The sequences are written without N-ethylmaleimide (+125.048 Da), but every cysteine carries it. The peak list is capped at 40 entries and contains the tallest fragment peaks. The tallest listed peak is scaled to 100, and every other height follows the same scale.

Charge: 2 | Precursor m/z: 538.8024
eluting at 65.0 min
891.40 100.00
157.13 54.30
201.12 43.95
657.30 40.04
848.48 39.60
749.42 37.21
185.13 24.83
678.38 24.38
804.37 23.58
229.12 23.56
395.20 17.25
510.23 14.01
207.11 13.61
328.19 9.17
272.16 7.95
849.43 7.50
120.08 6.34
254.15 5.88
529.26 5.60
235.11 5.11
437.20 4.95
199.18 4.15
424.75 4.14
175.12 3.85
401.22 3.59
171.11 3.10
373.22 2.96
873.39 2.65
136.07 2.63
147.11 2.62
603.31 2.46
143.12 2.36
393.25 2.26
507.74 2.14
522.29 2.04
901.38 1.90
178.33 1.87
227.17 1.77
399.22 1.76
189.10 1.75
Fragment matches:
147.11	y1
393.25	y3
522.29	y4
678.38	y6
749.42	y7
848.48	y8
424.75	y8²⁺
229.12	b2
328.19	b3
399.22	b4
201.12	a2
120.08	F immonium
Suggested sequence: DIVAGVEFVK
Confidence: firm
Mods: none; Theoretical neutral mass: 1075.5914 Da; Matched intensity: 35%; Observed mass: 1075.590 Da

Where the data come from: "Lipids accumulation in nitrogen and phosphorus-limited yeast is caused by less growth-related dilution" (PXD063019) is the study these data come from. Organisms in this study: Yarrowia lipolytica and Rhodotorula toruloides. The digesting enzyme was trypsin. Dissociation method: HCD.